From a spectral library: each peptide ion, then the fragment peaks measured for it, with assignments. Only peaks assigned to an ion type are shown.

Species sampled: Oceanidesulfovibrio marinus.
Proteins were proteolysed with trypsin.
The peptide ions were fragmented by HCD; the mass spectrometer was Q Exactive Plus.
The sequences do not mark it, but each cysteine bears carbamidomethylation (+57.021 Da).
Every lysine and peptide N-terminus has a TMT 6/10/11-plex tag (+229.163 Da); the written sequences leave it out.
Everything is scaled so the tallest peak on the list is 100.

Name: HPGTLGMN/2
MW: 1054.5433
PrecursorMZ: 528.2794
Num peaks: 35
104.0531 28 imm. M
110.0714 20 imm. H
133.0606 85 y_1
161.0741 6 int(GM-CO)
189.0690 8 int(GM)
230.1697 37 cleaved tag
238.1181 5 int(PGT-H2O)
247.0744 5 y_2-NH3
256.1278 5 int(PGT)
264.1007 16 y_2
302.6731 41 b_4-H2O++
311.6784 35 b_4++
321.1220 4 y_3
339.2333 14 a_1
359.2151 11 b_5-H2O++
367.2283 100 b_1
369.2111 2 int(PGTL)
387.7257 31 b_6-H2O++
396.7310 76 b_6++
426.2325 6 int(PGTLG)
434.2067 3 y_4
519.7659 3 precursor-NH3++
521.3021 9 b_3
594.3528 5 a_4
604.3390 14 b_4-H2O
622.3504 19 b_4
672.3021 3 y_7-NH3
689.3248 6 y_7
707.4391 6 a_5
717.4227 3 b_5-H2O
735.4341 9 b_5
774.4422 4 b_6-H2O
792.4557 32 b_6
895.5053 5 a_7
923.4961 4 b_7
Chance of being right: 0.98

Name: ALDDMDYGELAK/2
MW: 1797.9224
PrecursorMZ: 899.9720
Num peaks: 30
136.0756 9 imm. Y
187.0714 3 int(GE)
230.1699 100 cleaved tag
273.2117 18 a_1
301.2066 54 b_1
376.2748 83 y_1
386.2955 8 a_2
414.2904 30 b_2
447.3123 42 y_2
529.3176 85 b_3
560.3961 35 y_3
644.3443 84 b_4
689.4398 8 y_4
746.4598 22 y_5
775.3824 10 b_5
890.4120 69 b_6
890.9624 23 precursor-H2O++
909.5235 66 y_6
1006.5463 2 y_7-H2O
1024.5475 10 y_7
1053.4750 14 b_7
1110.4923 5 b_8
1155.5905 34 y_8
1211.5450 2 a_9
1239.5398 20 b_9
1270.6184 28 y_9
1352.6229 12 b_10
1385.6438 13 y_10
1423.6588 11 b_11
1498.7313 10 y_11
Chance of being right: 0.99

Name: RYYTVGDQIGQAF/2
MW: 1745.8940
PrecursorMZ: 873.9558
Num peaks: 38
101.0713 17 imm. Q
120.0809 17 imm. F
166.0861 28 y_1
186.0871 35 int(GQ)
200.1028 5 int(QA)
230.1699 17 cleaved tag
237.1231 19 y_2
257.1241 20 int(GQA)
299.1710 9 int(QIG)
301.1136 6 int(GDQ)
347.1708 10 y_3-H2O
365.1816 4 y_3
370.2074 5 int(IGQA)
386.2708 7 b_1
405.1757 6 y_4-NH3
422.2034 3 y_4
542.7843 100 b_7++
606.8130 62 b_8++
691.8663 30 b_10++
712.3930 6 b_3
746.8905 3 b_11-H2O++
747.3826 4 b_11-NH3++
755.8956 99 b_11++
791.4142 33 b_12++
796.4191 3 b_4-NH3
813.4438 5 b_4
864.9507 12 precursor-H2O++
865.4435 17 precursor-NH3++
884.5182 6 a_5
895.4894 4 b_5-NH3
912.5137 7 b_5
1084.5614 36 b_7
1195.5919 3 b_8-NH3
1212.6212 18 b_8
1297.7073 11 a_9
1325.7040 10 b_9
1382.7245 13 b_10
1510.7788 3 b_11
Chance of being right: 0.99

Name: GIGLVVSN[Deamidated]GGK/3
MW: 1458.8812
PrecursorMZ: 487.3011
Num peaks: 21
230.1699 40 cleaved tag
287.1917 2 b_1
303.1758 6 y_4++
337.6873 2 y_5-H2O++
346.6915 5 y_5++
376.2749 100 y_1
400.2746 4 b_2
416.2699 3 y_2-NH3
433.2964 25 y_2
457.2961 18 b_3
490.3177 54 y_3
542.3854 10 a_4
570.3803 76 b_4
587.3355 6 y_4-H2O
605.3444 25 y_4
641.4543 8 a_5
669.4487 75 b_5
674.3651 8 y_5-H2O
692.3770 31 y_5
768.5170 9 b_6
791.4453 3 y_6
Chance of being right: 0.99

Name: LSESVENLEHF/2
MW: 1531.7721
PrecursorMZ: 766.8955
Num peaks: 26
102.0553 6 imm. E
110.0715 100 imm. H
120.0809 9 imm. F
230.1700 41 cleaved tag
285.1340 10 y_2-H2O
303.1447 74 y_2
315.2586 3 a_1
343.2538 12 b_1
414.1770 6 y_3-H2O
432.1883 7 y_3
545.2743 2 y_4
559.3295 8 b_3
646.3606 9 b_4
659.3120 2 y_5
684.3524 19 b_10++
717.4319 3 a_5
727.4172 3 b_5-H2O
745.4294 14 b_5
757.8829 7 precursor-H2O++
874.4725 16 b_6
988.5146 24 b_7
1073.6050 5 a_8
1101.5990 18 b_8
1202.6481 3 a_9
1213.6176 3 b_9-NH3
1230.6412 38 b_9
Chance of being right: 0.99

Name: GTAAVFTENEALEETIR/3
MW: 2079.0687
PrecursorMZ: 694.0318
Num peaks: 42
102.0555 15 imm. E
120.0811 85 imm. F
175.1191 28 y_1
203.1026 5 int(TE-CO)
213.0871 7 int(TE-H2O)
215.1389 4 int(TI)
216.0979 4 int(EN-CO)
221.1287 5 int(FT-CO)
226.0824 12 int(EN-H2O)
230.1704 11 cleaved tag
231.0978 9 int(TE)
231.1129 20 int(FT-H2O)
243.1339 4 int(LE)
244.0930 17 int(EN)
249.1232 6 int(FT)
288.2032 7 y_2
315.1302 5 int(NEA)
345.1404 6 int(TEN)
355.1246 3 int(ENE-H2O)
373.1352 3 int(ENE)
389.2513 14 y_3
459.2760 10 b_3
474.1871 3 int(TENE)
502.3192 4 a_4
518.2936 21 y_4
530.3140 67 b_4
601.3874 8 a_5
629.3287 5 y_5-H2O
629.3821 100 b_5
647.3361 34 y_5
760.4206 33 y_6
776.4512 32 b_6
831.4577 37 y_7
859.4880 8 b_7-H2O
942.4914 3 y_8-H2O
960.5026 11 y_8
1006.5425 8 b_8
1057.5128 4 y_9-NH3
1186.5619 4 y_10-NH3
1203.5846 7 y_10
1287.6097 4 y_11-NH3
1304.6334 5 y_11
Chance of being right: 0.99